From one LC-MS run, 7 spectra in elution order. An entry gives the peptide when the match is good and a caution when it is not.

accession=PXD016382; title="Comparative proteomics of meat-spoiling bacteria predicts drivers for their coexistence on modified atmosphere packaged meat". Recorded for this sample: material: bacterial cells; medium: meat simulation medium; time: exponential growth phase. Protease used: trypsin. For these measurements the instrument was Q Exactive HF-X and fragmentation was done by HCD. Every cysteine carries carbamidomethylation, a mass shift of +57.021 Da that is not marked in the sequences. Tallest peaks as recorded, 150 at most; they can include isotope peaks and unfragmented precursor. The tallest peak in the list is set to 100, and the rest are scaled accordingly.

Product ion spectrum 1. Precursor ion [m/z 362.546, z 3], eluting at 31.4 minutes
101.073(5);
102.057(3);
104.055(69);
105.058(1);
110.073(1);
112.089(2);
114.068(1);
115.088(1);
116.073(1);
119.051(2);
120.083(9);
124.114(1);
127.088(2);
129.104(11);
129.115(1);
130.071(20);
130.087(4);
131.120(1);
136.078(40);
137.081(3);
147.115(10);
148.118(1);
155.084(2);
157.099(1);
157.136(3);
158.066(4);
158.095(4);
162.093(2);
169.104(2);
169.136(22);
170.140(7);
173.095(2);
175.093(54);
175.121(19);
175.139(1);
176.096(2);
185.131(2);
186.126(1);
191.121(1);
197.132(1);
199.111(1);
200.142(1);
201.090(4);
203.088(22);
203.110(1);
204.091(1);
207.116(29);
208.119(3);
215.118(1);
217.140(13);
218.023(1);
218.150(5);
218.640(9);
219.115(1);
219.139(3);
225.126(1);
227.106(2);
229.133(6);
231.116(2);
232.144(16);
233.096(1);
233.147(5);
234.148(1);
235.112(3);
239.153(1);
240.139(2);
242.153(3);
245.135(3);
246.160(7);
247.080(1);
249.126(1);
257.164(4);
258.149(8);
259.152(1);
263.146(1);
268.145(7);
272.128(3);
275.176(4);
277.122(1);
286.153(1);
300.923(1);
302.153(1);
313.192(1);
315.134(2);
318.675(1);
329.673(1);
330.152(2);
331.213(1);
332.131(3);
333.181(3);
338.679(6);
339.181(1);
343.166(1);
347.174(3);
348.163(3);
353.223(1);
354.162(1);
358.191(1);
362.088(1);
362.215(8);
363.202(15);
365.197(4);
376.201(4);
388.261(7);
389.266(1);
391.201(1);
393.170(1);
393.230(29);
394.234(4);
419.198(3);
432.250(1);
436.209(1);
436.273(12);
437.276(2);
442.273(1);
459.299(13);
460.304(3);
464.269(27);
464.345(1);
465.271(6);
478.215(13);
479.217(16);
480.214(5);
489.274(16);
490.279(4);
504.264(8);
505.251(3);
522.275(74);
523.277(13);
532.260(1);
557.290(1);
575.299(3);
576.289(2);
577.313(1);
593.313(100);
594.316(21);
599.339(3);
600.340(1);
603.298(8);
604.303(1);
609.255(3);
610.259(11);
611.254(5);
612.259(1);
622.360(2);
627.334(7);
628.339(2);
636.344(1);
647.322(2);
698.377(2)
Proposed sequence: unidentified

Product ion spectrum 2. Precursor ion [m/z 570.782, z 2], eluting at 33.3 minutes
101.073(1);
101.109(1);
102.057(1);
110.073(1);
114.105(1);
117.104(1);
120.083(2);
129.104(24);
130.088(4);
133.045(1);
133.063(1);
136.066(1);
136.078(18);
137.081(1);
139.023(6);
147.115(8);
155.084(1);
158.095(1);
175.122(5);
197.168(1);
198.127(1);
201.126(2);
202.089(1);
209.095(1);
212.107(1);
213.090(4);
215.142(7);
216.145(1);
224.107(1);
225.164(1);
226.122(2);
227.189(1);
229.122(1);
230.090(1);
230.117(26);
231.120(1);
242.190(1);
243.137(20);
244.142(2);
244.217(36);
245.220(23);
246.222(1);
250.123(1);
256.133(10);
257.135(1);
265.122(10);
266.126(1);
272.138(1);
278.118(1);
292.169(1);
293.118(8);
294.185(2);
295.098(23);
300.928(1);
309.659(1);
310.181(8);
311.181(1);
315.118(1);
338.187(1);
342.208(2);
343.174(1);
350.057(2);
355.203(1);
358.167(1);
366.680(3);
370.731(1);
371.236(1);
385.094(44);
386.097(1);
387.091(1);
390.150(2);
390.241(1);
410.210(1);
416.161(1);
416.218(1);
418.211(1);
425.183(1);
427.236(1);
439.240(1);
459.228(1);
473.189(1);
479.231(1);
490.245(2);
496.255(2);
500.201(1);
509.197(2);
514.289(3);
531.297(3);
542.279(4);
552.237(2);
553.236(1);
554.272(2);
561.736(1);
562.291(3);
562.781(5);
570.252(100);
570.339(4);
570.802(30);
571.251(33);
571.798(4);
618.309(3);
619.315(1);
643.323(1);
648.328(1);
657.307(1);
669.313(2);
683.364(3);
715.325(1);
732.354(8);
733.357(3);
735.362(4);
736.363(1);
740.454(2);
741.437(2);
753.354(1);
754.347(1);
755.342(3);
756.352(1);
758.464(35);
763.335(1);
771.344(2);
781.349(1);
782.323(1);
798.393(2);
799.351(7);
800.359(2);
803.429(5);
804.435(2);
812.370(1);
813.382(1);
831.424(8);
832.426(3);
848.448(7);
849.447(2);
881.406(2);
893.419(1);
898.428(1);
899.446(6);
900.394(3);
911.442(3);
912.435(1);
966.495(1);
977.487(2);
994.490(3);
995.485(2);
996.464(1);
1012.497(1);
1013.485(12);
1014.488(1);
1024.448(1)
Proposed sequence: YELSEETAAK
Certainty: 85%
Mods: none
Explained intensity: 15%
Ion assignments:
101.109  K immonium
102.057  E immonium
129.104  y1-H2O
130.088  y1-NH3
136.078  Y immonium
137.081  Y immonium iso1
147.115  y1
201.126  y2-NH3
265.122  a2
266.126  a2 iso1
293.118  b2
390.241  y4
416.218  y8-NH3^2
648.328  y6
735.362  y7
736.363  y7 iso1
831.424  y8-NH3
832.426  y8-NH3 iso1
848.448  y8
849.447  y8 iso1
977.487  y9

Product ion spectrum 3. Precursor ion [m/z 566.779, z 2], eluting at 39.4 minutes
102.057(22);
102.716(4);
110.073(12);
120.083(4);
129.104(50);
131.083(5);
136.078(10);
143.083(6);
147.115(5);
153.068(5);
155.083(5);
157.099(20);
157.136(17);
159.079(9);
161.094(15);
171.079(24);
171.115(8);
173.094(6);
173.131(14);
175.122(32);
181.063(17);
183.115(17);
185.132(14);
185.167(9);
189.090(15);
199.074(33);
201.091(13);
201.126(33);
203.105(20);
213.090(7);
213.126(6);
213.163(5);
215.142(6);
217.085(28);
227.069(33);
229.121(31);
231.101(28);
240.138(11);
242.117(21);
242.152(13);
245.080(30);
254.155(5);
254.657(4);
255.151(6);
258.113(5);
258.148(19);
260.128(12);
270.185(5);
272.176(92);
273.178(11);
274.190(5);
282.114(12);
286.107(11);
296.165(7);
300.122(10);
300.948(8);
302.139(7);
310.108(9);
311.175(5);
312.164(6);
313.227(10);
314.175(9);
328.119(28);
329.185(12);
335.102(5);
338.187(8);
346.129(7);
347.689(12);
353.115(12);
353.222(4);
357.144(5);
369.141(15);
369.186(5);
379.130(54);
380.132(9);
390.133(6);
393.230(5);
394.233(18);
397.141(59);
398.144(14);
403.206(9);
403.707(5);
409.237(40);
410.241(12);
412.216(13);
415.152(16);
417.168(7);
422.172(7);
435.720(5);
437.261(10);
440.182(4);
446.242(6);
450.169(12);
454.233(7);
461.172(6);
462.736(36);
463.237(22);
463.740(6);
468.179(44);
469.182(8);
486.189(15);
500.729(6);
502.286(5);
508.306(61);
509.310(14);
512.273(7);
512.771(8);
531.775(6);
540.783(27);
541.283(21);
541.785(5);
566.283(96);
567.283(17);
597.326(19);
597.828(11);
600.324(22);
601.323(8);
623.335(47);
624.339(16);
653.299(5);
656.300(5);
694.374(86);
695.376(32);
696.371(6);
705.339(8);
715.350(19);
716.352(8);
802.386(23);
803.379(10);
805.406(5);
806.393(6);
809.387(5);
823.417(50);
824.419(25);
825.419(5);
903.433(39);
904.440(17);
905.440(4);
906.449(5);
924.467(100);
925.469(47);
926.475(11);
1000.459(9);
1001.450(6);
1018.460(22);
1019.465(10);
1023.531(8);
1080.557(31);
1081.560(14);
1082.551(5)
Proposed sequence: LDTSDYVYR at M+1
Certainty: 90%
Mods: none
Explained intensity: 12%
Source protein: Phosphoribosylamine--glycine ligase (purD, A0A1D2LE71)
Residues: 404-412
Ion assignments:
136.078  Y immonium
175.122  y1
201.126  a2
229.121  b2
338.187  y2
437.261  y3
500.729  y8-H2O^2
600.324  y4
601.323  y4 iso1
715.350  y5
716.352  y5 iso1
802.386  y6
903.433  y7
904.440  y7 iso1
905.440  y7 iso2
1000.459  y8-H2O
1018.460  y8
1019.465  y8 iso1

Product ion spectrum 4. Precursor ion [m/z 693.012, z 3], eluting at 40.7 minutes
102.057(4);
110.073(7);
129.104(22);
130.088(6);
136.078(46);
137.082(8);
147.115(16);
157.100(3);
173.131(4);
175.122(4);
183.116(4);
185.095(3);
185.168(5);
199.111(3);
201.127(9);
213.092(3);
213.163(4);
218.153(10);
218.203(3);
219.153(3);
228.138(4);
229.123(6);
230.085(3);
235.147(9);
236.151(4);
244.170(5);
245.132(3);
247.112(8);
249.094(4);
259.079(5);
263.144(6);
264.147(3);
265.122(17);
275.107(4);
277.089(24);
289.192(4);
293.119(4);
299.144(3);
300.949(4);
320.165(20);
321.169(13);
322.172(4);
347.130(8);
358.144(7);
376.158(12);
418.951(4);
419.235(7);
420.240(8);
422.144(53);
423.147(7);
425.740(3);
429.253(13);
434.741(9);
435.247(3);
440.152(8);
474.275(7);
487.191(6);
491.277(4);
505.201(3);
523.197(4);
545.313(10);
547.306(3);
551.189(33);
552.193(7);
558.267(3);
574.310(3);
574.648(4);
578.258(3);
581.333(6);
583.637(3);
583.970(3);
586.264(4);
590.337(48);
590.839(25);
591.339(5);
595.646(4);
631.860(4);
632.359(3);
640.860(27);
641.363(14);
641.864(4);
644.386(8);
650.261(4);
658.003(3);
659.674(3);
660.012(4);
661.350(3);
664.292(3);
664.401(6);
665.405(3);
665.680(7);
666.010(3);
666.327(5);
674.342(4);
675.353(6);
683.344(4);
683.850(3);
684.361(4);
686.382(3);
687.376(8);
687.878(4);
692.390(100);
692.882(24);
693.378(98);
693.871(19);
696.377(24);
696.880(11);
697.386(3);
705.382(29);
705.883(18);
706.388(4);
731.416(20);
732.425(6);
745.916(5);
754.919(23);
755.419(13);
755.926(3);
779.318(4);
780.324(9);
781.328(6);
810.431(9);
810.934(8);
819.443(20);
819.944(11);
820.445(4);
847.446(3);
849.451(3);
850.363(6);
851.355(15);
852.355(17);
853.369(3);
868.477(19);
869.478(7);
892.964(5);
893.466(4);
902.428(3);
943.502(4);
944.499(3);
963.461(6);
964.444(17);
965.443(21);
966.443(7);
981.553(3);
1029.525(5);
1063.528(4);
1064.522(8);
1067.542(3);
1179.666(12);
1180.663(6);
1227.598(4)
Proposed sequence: EYM(ox)EVETPTLHSVAGGAAAK
Certainty: 99%
Mods: oxidation on M3
Explained intensity: 54%
Source protein: Lysine--tRNA ligase (lysS, A0A291BXU3)
Residues: 204-223
Ion assignments:
102.057  a1
110.073  H immonium
129.104  y1-H2O
130.088  y1-NH3
136.078  Y immonium
137.082  Y immonium iso1
147.115  y1
199.111  internal TP
201.127  y2-NH3
218.153  y2
228.138  internal VAG
229.123  internal EV
249.094  internal M(ox)E-CO
259.079  internal M(ox)E-H2O
265.122  a2
275.107  b2-H2O
277.089  internal M(ox)E
289.192  y3
293.119  b2
376.158  b3-CH4SO
422.144  b3-H2O
423.147  b3-H2O iso1
425.740  y10-H2O^2
434.741  y10^2
435.247  y10^2 iso1
440.152  b3
474.275  y6
505.201  b4-CH4SO
545.313  y7
551.189  b4-H2O
552.193  b4-H2O iso1
581.333  y13-H2O^2
590.337  y13^2
590.839  y13^2 iso1
591.339  y13^2 iso2
595.646  y18^3
631.860  y14-H2O^2
632.359  y14-H2O^2 iso1
640.860  y14^2
641.363  y14^2 iso1
641.864  y14^2 iso2
644.386  y8
650.261  b5-H2O
696.377  y15-H2O^2
696.880  y15-H2O^2 iso1
697.386  y15-H2O^2 iso2
705.382  y15^2
705.883  y15^2 iso1
706.388  y15^2 iso2
731.416  y9
732.425  y9 iso1
745.916  y16-H2O^2
754.919  y16^2
755.419  y16^2 iso1
755.926  y16^2 iso2
810.431  y17-H2O^2
810.934  y17-H2O^2 iso1
819.443  y17^2
819.944  y17^2 iso1
820.445  y17^2 iso2
868.477  y10
869.478  y10 iso1
892.964  y18^2
893.466  y18^2 iso1
981.553  y11
1179.666  y13
1180.663  y13 iso1

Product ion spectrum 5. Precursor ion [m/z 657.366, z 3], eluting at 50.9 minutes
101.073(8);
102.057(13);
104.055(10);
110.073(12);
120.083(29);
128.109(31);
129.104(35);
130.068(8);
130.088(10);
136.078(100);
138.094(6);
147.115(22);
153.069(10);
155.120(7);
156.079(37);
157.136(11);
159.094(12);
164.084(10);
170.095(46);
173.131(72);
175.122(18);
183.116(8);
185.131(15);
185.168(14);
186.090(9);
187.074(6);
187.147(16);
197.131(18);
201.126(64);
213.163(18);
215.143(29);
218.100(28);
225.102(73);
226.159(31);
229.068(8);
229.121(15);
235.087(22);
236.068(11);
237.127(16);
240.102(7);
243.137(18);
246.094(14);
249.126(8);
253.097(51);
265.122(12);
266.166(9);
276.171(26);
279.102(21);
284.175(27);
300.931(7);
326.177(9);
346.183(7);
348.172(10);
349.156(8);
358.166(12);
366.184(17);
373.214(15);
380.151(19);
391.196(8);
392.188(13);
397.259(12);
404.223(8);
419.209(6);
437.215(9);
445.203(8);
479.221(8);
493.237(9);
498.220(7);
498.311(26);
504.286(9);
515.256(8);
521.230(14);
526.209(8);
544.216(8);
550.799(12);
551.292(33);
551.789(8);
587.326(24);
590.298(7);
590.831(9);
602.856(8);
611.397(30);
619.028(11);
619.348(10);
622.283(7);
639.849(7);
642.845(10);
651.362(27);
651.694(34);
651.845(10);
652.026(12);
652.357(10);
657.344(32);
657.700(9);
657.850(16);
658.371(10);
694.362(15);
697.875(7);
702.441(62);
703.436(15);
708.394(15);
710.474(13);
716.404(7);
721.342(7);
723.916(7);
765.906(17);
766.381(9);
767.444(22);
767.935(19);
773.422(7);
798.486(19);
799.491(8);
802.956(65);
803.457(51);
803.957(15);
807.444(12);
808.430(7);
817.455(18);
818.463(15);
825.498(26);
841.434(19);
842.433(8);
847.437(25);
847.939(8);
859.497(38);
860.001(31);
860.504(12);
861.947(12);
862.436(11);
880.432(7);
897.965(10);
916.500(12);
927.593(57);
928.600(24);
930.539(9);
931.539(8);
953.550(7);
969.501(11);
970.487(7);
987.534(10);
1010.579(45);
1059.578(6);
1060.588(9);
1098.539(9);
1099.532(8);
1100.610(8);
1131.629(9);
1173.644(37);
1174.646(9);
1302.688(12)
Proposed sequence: N(deam)HIASIENYPKPGIIFR
Certainty: 85%
Mods: deamidation on N1
Explained intensity: 33%
Source protein: Adenine phosphoribosyltransferase (apt, A0A1D2L5C2)
Residues: 8-24
Ion assignments:
102.057  E immonium
110.073  H immonium
120.083  F immonium
136.078  Y immonium
175.122  y1
225.102  a2
235.087  b2-H2O
236.068  b2-NH3
253.097  b2
348.172  b3-H2O
349.156  b3-NH3
366.184  b3
419.209  b4-H2O
437.215  b4
602.856  y10^2
651.362  p-H2O^3
651.694  p-H2O^3 iso1
652.026  p-H2O^3 iso2
652.357  p-H2O^3 iso3
702.441  y6
723.916  y12^2
766.381  b7
767.444  y13^2
802.956  y14^2
803.457  y14^2 iso1
803.957  y14^2 iso2
859.497  y15^2
860.001  y15^2 iso1
860.504  y15^2 iso2
880.432  b8
927.593  y8
928.600  y8 iso1

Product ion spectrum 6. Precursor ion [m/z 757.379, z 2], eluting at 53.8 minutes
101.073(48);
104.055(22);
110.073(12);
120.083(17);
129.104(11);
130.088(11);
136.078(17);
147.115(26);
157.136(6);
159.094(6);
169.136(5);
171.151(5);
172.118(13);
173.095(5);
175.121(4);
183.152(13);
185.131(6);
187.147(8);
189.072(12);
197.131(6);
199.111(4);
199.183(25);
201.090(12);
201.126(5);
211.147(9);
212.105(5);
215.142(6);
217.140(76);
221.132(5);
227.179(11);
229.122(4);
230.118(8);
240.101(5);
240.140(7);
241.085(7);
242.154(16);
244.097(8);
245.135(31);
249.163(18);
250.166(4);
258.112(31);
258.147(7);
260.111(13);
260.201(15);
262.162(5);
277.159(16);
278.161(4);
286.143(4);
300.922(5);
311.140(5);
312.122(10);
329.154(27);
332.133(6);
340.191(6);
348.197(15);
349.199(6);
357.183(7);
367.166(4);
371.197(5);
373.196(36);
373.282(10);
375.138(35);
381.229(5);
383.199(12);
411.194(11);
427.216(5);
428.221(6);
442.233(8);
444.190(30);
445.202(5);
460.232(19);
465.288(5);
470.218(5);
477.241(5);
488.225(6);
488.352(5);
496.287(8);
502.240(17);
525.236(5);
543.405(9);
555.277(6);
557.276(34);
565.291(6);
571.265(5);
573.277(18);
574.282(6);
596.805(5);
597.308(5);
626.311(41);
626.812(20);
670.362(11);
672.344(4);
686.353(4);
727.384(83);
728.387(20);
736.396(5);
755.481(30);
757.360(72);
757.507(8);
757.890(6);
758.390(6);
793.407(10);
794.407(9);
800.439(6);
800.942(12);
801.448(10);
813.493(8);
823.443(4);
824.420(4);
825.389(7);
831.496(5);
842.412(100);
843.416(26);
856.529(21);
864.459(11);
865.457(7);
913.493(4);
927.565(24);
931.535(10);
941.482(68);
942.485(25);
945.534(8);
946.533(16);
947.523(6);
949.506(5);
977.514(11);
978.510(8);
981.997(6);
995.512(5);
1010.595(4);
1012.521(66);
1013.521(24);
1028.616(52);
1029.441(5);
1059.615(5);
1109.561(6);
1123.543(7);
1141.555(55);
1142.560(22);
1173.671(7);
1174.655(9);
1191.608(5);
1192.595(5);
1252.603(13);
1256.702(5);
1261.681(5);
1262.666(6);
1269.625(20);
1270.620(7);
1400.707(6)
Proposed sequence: MLQEAVDGLIDN(-nh3)GR
Certainty: 70%
Ion assignments:
101.073  Q immonium
104.055  M immonium
173.095  internal EA-CO
175.121  y1
199.183  internal LI-CO
201.090  internal EA
201.126  internal ID-CO
217.140  a2
227.179  internal LI
229.122  internal ID
230.118  internal QE-CO
240.101  internal QE-H2O
242.154  internal LQ
245.135  b2
258.112  internal QE
286.143  internal AVD
371.197  internal LQE
373.196  b3
428.221  internal QEAV
442.233  internal LQEA
444.190  y4
502.240  b4
557.276  y5
573.277  b5
574.282  b5 iso1
626.311  y12-H2O^2
626.812  y12-H2O^2 iso1
670.362  y6
672.344  b6
727.384  y7
728.387  y7 iso1
825.389  y8-NH3
842.412  y8
843.416  y8 iso1
941.482  y9
942.485  y9 iso1
1012.521  y10
1013.521  y10 iso1
1141.555  y11
1142.560  y11 iso1
1252.603  y12-NH3
1269.625  y12
1270.620  y12 iso1

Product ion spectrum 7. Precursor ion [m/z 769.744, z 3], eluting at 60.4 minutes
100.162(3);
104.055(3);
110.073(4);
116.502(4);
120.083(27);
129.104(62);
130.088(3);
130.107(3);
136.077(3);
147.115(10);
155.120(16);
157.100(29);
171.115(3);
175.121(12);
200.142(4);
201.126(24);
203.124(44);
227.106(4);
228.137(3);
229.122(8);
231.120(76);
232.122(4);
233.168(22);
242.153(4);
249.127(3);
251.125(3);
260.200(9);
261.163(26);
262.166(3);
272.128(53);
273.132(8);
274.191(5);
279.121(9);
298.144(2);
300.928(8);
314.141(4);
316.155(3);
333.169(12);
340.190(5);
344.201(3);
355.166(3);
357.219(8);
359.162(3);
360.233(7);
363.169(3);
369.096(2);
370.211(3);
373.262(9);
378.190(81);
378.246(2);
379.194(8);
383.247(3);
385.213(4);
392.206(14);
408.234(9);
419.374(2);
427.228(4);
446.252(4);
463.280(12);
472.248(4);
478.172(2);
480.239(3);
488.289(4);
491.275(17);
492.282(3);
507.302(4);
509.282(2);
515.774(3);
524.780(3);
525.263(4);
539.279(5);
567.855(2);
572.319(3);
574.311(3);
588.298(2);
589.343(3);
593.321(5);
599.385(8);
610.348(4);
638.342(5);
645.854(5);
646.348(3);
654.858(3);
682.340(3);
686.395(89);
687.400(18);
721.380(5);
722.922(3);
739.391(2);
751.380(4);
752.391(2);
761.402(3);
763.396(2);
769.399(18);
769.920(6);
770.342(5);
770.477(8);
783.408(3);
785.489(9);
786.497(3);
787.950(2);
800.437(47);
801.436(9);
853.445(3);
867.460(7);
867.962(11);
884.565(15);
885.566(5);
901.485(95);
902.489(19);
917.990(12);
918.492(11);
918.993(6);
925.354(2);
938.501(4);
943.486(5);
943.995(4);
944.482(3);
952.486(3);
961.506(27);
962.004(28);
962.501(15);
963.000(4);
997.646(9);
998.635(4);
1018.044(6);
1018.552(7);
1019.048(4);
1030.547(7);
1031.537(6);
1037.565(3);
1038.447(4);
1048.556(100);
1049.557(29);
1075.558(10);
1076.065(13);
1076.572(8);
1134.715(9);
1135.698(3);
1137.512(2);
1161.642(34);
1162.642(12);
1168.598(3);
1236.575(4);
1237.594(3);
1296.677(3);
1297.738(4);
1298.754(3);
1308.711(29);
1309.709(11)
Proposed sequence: GVDLSTCEFYHIVVSPELLK at M+1
Certainty: 99%
Mods: only the fixed ones
Explained intensity: 29%
Ion assignments:
110.073  H immonium
120.083  F immonium
129.104  a2
130.088  y1-NH3
130.107  a2 iso1
136.077  Y immonium
147.115  y1
157.100  b2
260.200  y2
272.128  b3
273.132  b3 iso1
298.144  internal DLS-H2O
314.141  internal SPE
316.155  internal DLS
340.190  internal PEL
357.219  a4
385.213  b4
427.228  internal SPEL
472.248  b5
567.855  y10^2
599.385  y5
722.922  y12^2
763.396  p-H2O^3
785.489  y7
786.497  y7 iso1
867.460  y14^2
867.962  y14^2 iso1
884.565  y8
885.566  y8 iso1
917.990  y15^2
918.492  y15^2 iso1
918.993  y15^2 iso2
952.486  y16-H2O^2
961.506  y16^2
962.004  y16^2 iso1
962.501  y16^2 iso2
963.000  y16^2 iso3
997.646  y9
1018.044  y17^2
1018.552  y17^2 iso1
1019.048  y17^2 iso2
1075.558  y18^2
1076.065  y18^2 iso1
1076.572  y18^2 iso2
1134.715  y10